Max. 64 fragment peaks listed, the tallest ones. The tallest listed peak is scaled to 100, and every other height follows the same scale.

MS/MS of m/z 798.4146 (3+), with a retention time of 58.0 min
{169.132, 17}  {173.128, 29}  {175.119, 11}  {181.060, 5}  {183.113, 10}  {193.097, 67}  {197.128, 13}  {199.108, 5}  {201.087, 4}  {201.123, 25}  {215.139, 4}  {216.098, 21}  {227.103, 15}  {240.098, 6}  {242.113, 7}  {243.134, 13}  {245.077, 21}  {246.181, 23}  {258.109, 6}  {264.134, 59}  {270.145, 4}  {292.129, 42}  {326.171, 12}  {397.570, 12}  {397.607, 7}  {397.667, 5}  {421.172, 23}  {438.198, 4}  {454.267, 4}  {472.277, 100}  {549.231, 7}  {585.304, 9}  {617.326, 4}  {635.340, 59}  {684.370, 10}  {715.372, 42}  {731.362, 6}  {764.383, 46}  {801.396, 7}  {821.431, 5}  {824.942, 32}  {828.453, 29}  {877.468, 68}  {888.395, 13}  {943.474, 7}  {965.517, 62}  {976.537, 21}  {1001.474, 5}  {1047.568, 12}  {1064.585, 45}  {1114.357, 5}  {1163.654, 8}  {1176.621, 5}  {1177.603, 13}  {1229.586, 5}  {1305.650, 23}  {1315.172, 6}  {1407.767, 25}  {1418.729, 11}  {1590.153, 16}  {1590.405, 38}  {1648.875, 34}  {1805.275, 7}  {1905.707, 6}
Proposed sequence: (+57.02)-YAEQPVPGSPFVVHIGGEPSLR
Match confidence: likely
Neutral mass: 2392.222 Da
Fragment ions:
193.10 → a1
965.52 → y9
264.13 → a2
1064.59 → y10
292.13 → b2
715.37 → y7
1648.88 → y16
824.94 → y16++
828.45 → y8
1407.77 → y13
421.17 → b3
1047.57 → y10-NH3
175.12 → y1
585.30 → internal PGSPFV
1163.65 → y11
242.11 → internal PGS
549.23 → b4

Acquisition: Taxon: Schistosoma mansoni. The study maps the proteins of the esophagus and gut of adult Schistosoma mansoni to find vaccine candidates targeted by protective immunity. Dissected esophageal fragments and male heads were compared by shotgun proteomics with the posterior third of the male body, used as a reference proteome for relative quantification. The sample: material: esophageal fragment; time: adult, 45 days after mouse infection. The peptides come from proteins digested with trypsin.